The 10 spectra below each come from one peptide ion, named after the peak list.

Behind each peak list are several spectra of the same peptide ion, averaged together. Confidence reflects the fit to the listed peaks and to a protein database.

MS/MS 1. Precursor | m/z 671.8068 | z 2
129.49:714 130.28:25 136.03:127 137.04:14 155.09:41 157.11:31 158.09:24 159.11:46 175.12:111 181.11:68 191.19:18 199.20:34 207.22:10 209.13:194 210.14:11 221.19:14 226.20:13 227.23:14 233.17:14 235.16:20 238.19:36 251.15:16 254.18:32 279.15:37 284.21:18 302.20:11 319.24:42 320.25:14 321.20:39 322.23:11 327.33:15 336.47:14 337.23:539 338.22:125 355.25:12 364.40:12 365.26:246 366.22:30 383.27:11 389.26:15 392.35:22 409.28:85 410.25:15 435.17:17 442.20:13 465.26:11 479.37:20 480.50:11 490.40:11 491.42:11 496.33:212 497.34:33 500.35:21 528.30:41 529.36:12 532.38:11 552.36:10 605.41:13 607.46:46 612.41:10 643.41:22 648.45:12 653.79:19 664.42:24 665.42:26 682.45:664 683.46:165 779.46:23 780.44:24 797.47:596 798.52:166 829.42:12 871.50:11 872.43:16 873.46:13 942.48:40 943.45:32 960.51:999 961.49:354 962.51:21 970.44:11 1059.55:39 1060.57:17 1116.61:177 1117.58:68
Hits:
  EPGVYDWSAYR [99%]
Modified residues: none; Explained intensity: 69%; Protein: Beta-amylase (BMY1, P55005); Organism: Zea mays; Stretches of unproven order: none
Interpreted peaks:
175.12 → y1
338.22 → y2
409.28 → y3
496.33 → y4
682.45 → y5
797.47 → y6
960.51 → y7
1059.55 → y8
1116.61 → y9
607.46 → y10 2+
157.11 → y1-H2O
321.20 → y2-NH3
392.35 → y3-NH3
664.42 → y5-H2O
665.42 → y5-NH3
779.46 → y6-H2O
780.44 → y6-NH3
942.48 → y7-H2O
209.13 → b2-H2O
365.26 → b4-H2O
528.30 → b5-H2O
643.41 → b6-H2O
199.20 → a2
136.03 → immonium Y
159.11 → immonium W
410.25 → y3 13C
497.34 → y4 13C
529.36 → b5-H2O 13C
683.46 → y5 13C
798.52 → y6 13C
961.49 → y7 13C
1060.57 → y8 13C
1117.58 → y9 13C

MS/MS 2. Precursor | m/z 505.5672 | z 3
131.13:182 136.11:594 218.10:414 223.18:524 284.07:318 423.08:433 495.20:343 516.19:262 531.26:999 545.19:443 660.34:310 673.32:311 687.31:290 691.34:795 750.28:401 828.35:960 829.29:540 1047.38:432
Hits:
  DSSFHLHQEATDK [90%]
Modified residues: none; Explained intensity: 30%; Stretches of unproven order: D1-L6, Q8-K13
Interpreted peaks:
691.34 → y6
828.35 → y7
687.31 → b6
829.29 → y7 13C

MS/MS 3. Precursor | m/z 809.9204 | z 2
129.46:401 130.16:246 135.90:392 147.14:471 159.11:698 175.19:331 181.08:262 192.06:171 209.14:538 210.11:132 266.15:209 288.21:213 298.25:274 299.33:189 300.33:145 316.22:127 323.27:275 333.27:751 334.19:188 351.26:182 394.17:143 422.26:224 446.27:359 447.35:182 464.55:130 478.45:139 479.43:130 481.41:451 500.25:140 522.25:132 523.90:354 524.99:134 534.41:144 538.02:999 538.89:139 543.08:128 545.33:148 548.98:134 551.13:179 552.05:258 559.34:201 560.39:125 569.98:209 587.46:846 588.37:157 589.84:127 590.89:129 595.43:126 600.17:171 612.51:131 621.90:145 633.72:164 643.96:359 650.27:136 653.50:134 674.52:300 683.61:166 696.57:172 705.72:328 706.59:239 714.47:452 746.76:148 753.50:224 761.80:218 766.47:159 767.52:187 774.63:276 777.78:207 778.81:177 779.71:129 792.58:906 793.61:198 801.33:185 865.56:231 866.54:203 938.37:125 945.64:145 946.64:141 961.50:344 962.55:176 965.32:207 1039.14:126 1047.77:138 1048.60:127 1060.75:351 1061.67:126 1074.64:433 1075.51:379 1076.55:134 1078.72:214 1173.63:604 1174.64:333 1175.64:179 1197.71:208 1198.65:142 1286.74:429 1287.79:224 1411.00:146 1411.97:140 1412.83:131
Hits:
  AHGGVHDGTEIVLWK [99%]
Modified residues: none; Explained intensity: 44%; Stretches of unproven order: G8-E10
Interpreted peaks:
147.14 → y1
333.27 → y2
446.27 → y3
545.33 → y4
945.64 → y8
1060.75 → y9
1197.71 → y10
774.63 → y14 2+
209.14 → b2
266.15 → b3
323.27 → b4
422.26 → b5
559.34 → b6
674.52 → b7
961.50 → b10
481.41 → b10 2+
1074.64 → b11
538.02 → b11 2+
1173.63 → b12
587.46 → b12 2+
1286.74 → b13
643.96 → b13 2+
130.16 → y1-NH3
316.22 → y2-NH3
159.11 → immonium W
962.55 → b10 13C
1061.67 → y9 13C
1174.64 → b12 13C
1198.65 → y10 13C
1287.79 → b13 13C

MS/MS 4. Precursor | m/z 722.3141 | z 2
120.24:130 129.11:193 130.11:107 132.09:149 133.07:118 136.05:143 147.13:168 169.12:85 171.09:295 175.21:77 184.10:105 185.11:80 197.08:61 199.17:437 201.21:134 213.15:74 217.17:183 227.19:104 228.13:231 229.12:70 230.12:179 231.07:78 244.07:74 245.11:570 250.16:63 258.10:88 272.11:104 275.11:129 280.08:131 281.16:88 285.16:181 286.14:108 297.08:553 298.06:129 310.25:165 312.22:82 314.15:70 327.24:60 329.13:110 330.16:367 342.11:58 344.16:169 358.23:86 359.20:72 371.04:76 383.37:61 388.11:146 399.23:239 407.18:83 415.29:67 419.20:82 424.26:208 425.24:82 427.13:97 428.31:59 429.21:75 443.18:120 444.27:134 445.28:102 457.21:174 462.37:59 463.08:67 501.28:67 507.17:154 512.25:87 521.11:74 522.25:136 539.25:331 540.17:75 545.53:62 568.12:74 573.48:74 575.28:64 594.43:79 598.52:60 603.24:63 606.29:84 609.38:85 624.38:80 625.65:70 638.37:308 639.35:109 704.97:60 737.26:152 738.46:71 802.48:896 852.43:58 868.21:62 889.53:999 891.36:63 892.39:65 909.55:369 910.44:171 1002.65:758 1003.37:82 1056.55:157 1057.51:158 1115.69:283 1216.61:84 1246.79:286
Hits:
  [+42.0106]-ANC[+57.0215]FGDVVDNYK [99%]
Modified residues: acetylation on the N-terminus and carbamidomethylation on C3; Explained intensity: 24%; Stretches of unproven order: A1-N2, D6-V7
Interpreted peaks:
147.13 → y1
310.25 → y2
424.26 → y3
539.25 → y4
638.37 → y5
852.43 → y7
909.55 → y8
1056.55 → y9
1216.61 → y10
228.13 → b2
388.11 → b3
129.11 → y1-H2O
522.25 → y4-NH3
892.39 → y8-NH3
371.04 → b3-NH3
575.28 → b5-NH3
1003.37 → b9-NH3
507.17 → a4
120.24 → immonium F
136.05 → immonium Y
425.24 → y3 13C
540.17 → y4 13C
639.35 → y5 13C
910.44 → y8 13C

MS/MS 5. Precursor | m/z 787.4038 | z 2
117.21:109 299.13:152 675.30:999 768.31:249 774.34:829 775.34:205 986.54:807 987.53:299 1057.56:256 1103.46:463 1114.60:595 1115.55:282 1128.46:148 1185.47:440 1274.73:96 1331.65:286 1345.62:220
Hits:
  ELGC[+57.0215]GAVLVSGNELR [99%]
Modified residues: carbamidomethylation on C4; Explained intensity: 72%; Stretches of unproven order: E1-L2, V7-L8, S10-R15
Interpreted peaks:
675.30 → y6
774.34 → y7
986.54 → y9
1057.56 → y10
1114.60 → y11
1274.73 → y12
1331.65 → y13
775.34 → y7 13C
987.53 → y9 13C
1115.55 → y11 13C

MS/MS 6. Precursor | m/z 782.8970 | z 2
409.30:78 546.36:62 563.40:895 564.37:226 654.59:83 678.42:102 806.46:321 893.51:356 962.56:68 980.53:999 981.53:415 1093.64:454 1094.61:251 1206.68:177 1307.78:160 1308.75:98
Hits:
  AWTLLSSGADGPPHR [99%]
Modified residues: none; Explained intensity: 100%; Stretches of unproven order: A1-W2, G8-A9, G11-P12, P13-R15
Interpreted peaks:
409.30 → y3
563.40 → y5
678.42 → y6
806.46 → y8
893.51 → y9
980.53 → y10
1093.64 → y11
1206.68 → y12
1307.78 → y13
654.59 → y13 2+
546.36 → y5-NH3
962.56 → y10-H2O
564.37 → y5 13C
981.53 → y10 13C
1094.61 → y11 13C
1308.75 → y13 13C

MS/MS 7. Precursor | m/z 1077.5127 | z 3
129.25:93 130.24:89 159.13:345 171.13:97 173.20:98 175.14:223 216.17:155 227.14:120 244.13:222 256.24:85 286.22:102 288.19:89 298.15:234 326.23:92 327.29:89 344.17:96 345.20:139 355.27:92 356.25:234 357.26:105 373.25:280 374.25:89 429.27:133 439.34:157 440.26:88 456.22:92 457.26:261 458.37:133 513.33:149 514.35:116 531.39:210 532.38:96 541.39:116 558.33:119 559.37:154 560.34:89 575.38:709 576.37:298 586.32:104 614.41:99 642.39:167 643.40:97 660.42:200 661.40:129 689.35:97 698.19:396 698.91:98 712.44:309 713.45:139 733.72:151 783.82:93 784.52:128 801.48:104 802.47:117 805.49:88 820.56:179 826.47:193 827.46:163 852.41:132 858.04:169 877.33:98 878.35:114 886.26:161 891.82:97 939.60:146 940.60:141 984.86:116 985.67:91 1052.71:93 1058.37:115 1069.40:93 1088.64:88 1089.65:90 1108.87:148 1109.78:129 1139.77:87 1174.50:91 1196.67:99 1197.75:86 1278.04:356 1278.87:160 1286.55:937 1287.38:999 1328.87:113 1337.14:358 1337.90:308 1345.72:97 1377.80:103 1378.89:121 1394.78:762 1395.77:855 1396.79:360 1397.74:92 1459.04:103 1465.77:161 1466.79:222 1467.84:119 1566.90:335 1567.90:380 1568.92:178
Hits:
  DSLGWTPEETFNTSVTAPTGSLLNHPTSDR [99%]
Modified residues: none; Explained intensity: 43%; Stretches of unproven order: D1-G4, P7-E9, N12-T13, S14-V15, P18-T19, P26-R30
Interpreted peaks:
575.38 → y5
712.44 → y6
826.47 → y7
939.60 → y8
1052.71 → y9
1139.77 → y10
1196.67 → y11
1394.78 → y13
698.19 → y13 2+
1465.77 → y14
1566.90 → y15
877.33 → y17 2+
984.86 → y19 2+
1058.37 → y20 2+
1108.87 → y21 2+
1286.55 → y24 2+
1337.14 → y25 2+
373.25 → b4
559.37 → b5
660.42 → b6
1328.87 → b25 2+
558.33 → y5-NH3
355.27 → b4-H2O
642.39 → b6-H2O
531.39 → a5
175.14 → y1 or a2
288.19 → y5 2+ or a3
159.13 → immonium W
374.25 → b4 13C
576.37 → y5 13C
713.45 → y6 13C
1197.75 → y11 13C
1567.90 → y15 13C

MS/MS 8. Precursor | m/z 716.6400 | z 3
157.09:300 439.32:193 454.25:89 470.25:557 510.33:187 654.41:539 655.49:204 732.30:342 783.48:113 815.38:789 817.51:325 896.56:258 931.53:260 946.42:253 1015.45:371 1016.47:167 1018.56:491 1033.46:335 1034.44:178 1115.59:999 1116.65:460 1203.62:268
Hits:
  C[+57.0215]C[+57.0215]HGGC[+57.0215]TISPSNYIAHEGK [90%]
Modified residues: carbamidomethylation on C1, carbamidomethylation on C2 and carbamidomethylation on C6; Explained intensity: 84%; Stretches of unproven order: C1-C6, I14-A15, H16-K19
Interpreted peaks:
470.25 → y4
654.41 → y6
817.51 → y7
931.53 → y8
1018.56 → y9
1115.59 → y10
439.32 → y12 3+
732.30 → b6
946.42 → b8
1033.46 → b9
815.38 → b7-H2O
1015.45 → b9-H2O
655.49 → y6 13C
1016.47 → b9-H2O 13C
1034.44 → b9 13C
1116.65 → y10 13C

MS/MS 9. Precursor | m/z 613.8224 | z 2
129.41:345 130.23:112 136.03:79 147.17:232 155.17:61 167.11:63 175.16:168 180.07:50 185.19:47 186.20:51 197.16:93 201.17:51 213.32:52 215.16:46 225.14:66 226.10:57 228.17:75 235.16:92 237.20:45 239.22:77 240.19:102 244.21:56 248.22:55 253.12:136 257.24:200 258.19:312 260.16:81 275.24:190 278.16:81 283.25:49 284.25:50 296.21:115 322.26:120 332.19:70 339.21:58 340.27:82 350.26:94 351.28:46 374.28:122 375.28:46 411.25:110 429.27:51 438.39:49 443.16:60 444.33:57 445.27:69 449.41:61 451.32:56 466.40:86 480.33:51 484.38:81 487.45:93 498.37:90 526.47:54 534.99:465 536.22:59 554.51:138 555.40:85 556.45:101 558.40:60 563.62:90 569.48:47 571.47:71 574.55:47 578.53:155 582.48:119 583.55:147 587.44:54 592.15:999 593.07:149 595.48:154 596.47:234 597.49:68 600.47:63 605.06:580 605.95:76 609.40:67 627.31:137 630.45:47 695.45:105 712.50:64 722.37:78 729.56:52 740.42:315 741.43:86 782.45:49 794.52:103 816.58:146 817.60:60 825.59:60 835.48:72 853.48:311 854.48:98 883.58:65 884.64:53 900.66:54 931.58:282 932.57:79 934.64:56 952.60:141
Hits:
  ASHDSELLVQK [99%]
Modified residues: none; Explained intensity: 43%; Stretches of unproven order: none
Interpreted peaks:
147.17 → y1
275.24 → y2
374.28 → y3
487.45 → y4
600.47 → y5
729.56 → y6
816.58 → y7
931.58 → y8
466.40 → y8 2+
534.99 → y9 2+
578.53 → y10 2+
296.21 → b3
411.25 → b4
498.37 → b5
627.31 → b6
740.42 → b7
853.48 → b8
952.60 → b9
257.24 → y2-H2O
258.19 → y2-NH3
712.50 → y6-NH3
278.16 → b3-H2O
480.33 → b5-H2O
722.37 → b7-H2O
835.48 → b8-H2O
605.06 → precursor-H2O 2+
741.43 → b7 13C
817.60 → y7 13C
854.48 → b8 13C
932.57 → y8 13C

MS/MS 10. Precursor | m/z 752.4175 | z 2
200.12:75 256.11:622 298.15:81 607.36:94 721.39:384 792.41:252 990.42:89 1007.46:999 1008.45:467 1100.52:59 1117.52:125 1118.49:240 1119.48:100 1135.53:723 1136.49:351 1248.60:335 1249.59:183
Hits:
  AAILQTNAFLTNAR [90%]
Modified residues: none; Explained intensity: 94%; Stretches of unproven order: A1-I3, T6-N7, F9-R14
Interpreted peaks:
721.39 → y6
792.41 → y7
1007.46 → y9
1135.53 → y10
1248.60 → y11
256.11 → b3
990.42 → y9-NH3
1117.52 → y10-H2O
1118.49 → y10-NH3
1008.45 → y9 13C
1119.48 → y10-NH3 13C
1136.49 → y10 13C
1249.59 → y11 13C

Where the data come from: The origin of the sample is Zea mays. Precursor fragmentation: HCD. Fragment m/z values are accurate only to about 0.5.